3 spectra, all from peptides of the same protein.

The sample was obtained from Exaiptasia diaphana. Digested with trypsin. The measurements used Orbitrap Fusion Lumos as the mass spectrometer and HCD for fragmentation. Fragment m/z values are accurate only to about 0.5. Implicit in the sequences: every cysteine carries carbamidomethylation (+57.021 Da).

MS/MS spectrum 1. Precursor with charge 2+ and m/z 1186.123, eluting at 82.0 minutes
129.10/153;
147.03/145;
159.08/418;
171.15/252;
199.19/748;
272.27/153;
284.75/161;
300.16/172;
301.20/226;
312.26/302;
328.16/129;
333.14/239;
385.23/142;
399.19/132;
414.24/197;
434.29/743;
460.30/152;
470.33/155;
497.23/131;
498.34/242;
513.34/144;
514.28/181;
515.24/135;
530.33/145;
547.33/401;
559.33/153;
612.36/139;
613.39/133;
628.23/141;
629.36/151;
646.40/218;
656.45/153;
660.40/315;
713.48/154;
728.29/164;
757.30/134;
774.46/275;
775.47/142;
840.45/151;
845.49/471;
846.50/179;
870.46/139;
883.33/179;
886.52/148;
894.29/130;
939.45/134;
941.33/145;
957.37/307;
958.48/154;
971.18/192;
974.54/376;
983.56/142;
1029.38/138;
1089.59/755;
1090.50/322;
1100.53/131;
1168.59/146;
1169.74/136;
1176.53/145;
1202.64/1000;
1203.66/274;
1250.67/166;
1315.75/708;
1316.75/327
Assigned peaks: 147.03: y1 +K, 333.14: y3 +GE, 434.29: y4 +T, 547.33: y5 +I, 660.40: y6 +L, 774.46: y7 +N, 845.49: y8 +A, 974.54: y9 +E, 1089.59: y10 +D, 1202.64: y11 +L, 1315.75: y12 +L, 199.19: b2 +VV, 312.26: b3 +I, 498.34: b4 +W, 612.36: b5 +N, 713.48: b6 +T, 957.37: b8 +ED, 129.10: y1-H2O, 530.33: y5-NH3, 939.45: b8-H2O, 171.15: a2, 470.33: a4, 159.08: Imm-W, 775.47: y7 M+1, 846.50: y8 M+1, 958.48: b8 M+1, 1090.50: y10 M+1, 1203.66: y11 M+1, 1316.75: y12 M+1
Sequences that fit:
#1 VVIWNTEDVLLDEANLITGEK (high, 99%)

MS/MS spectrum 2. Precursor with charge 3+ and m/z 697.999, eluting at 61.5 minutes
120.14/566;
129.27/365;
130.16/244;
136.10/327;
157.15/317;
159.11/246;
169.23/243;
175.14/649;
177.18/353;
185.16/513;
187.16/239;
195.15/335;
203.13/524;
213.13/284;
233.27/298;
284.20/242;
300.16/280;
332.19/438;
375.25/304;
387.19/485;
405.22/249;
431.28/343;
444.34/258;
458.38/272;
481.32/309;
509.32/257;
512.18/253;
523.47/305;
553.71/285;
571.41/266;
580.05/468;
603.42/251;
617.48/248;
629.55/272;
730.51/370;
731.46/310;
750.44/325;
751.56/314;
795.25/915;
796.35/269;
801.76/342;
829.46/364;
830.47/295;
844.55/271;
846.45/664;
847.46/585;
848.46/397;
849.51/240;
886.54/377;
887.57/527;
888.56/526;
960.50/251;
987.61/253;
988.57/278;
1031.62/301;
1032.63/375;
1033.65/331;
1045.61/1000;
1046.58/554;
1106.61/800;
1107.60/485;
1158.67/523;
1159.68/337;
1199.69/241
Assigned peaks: 175.14: y1 +R, 375.25: y3 +LS, 603.42: y5 +ID, 750.44: y6 +F, 887.57: y7 +H, 444.34: y7++, 988.57: y8 +T, 1045.61: y9 +G, 523.47: y9++, 1158.67: y10 +I, 580.05: y10++, 629.55: y11++ +V, 795.25: y14++ +SDE, 844.55: y15++ +V, 203.13: b2 +DS, 405.22: b4 +DS, 801.76: b15++, 157.15: y1-H2O, 300.16: b3-H2O, 387.19: b4-H2O or y10+++, 120.14: Imm-F, 1046.58: y9 M+1, 1159.68: y10 M+1
Sequences that fit:
#1 DSDSVSDEVIGTHFIDLSR (high, 99%)

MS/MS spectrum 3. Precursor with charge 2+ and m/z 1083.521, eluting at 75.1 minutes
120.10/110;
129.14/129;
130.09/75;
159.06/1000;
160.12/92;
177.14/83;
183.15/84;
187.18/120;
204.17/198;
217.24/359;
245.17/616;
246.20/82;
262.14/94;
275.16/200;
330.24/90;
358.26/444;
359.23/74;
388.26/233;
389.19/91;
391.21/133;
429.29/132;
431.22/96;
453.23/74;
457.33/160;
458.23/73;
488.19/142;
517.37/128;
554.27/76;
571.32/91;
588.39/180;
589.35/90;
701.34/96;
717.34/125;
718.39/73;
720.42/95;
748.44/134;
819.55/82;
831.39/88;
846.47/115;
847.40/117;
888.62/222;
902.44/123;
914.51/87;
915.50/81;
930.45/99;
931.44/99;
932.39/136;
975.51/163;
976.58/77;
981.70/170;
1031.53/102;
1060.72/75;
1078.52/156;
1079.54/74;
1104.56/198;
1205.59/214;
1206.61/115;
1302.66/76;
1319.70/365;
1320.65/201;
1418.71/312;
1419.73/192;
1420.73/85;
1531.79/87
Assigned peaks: 204.17: y2 +GK, 275.16: y3 +A, 388.26: y4 +L, 517.37: y5 +E, 588.39: y6 +A, 717.34: y7 +E, 846.47: y8 +E, 975.51: y9 +E, 1104.56: y10 +E, 1205.59: y11 +T, 1319.70: y12 +N, 1418.71: y13 +V, 1531.79: y14 +I, 888.62: y16++ +PF, 981.70: y17++ +W, 391.21: b3 +GFW, 488.19: b4 +P, 748.44: b6 +FI, 847.40: b7 +V, 129.14: y1-H2O, 571.32: y6-NH3, 177.14: a2, 720.42: a6, 819.55: a7, 187.18: y2-NH3 or b2-H2O, 120.10: Imm-F, 159.06: Imm-W, 589.35: y6 M+1, 718.39: y7 M+1, 976.58: y9 M+1, 1206.61: y11 M+1, 1419.73: y13 M+1
Sequences that fit:
#1 GFWPFIVNTEEEEAELAGK (high, 99%)

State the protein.
C2 domain-containing protein (A0A913XBU8).